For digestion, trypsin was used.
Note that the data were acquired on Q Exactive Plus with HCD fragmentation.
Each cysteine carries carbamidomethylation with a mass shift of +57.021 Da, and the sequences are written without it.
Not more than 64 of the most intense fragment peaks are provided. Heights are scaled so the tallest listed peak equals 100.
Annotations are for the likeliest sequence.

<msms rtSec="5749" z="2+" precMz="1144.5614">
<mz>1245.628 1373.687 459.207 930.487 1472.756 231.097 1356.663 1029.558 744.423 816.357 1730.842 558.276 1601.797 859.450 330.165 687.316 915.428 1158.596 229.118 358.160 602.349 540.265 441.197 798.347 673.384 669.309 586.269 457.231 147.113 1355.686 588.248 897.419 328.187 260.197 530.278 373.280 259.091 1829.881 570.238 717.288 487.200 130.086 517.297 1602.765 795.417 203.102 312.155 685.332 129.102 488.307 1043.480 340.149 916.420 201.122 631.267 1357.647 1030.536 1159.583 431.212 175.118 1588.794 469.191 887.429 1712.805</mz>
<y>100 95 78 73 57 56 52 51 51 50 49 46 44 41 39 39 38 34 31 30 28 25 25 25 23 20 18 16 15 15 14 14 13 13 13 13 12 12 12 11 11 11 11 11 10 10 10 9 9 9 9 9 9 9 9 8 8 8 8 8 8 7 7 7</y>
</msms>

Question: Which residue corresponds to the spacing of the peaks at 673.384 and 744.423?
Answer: The step is 71.039; alanine (A) has residue mass 71.037 and matches it.

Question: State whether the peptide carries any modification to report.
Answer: Nope.

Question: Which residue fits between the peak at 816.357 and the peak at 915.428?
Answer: A residue mass of 99.068, that of valine (V), matches the observed gap of 99.071.

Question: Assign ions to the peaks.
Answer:
147.113,y1+ +K
260.197,y2+ +L
373.280,y3+ +L
488.307,y4+ +D
602.349,y5+ +N
673.384,y6+ +A
744.423,y7+ +A
859.450,y8+ +D
930.487,y9+ +A
1029.558,y10+ +V
1158.596,y11+ +E
1245.628,y12+ +S
1373.687,y13+ +Q
1472.756,y14+ +V
1601.797,y15+ +E
1730.842,y16+ +E
231.097,b2+ +TE
330.165,b3+ +V
459.207,b4+ +E
558.276,b5+ +V
687.316,b6+ +E
816.357,b7+ +E
915.428,b8+ +V
1043.480,b9+ +Q
129.102,y1-H2O+
130.086,y1-NH3+
1355.686,y13-H2O+
1356.663,y13-NH3+
312.155,b3-H2O+
441.197,b4-H2O+
540.265,b5-H2O+
669.309,b6-H2O+
798.347,b7-H2O+
897.419,b8-H2O+
203.102,a2+
431.212,a4+
530.278,a5+
887.429,a8+
201.122,int(EV-CO)
229.118,int(EV)
259.091,int(EE)
328.187,int(VEV)
340.149,int(EVE-H2O)
358.160,int(EVE)
457.231,int(EVEV)
487.200,int(EVEE)

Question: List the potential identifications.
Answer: TEVEVEEVQSEVADAANDLLK
Estimated confidence: confident, 99%
Other contenders: none

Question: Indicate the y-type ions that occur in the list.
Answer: y1, y2, y3, y4, y5, y6, y7, y8, y9, y10, y11, y12, y13, y14, y15 and y16.

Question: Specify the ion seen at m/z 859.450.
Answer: For m/z 859.450, the assignment is y8+: the last 8 residues (DAANDLLK), charge 1+.

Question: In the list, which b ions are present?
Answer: b2, b3, b4, b5, b6, b7, b8 and b9.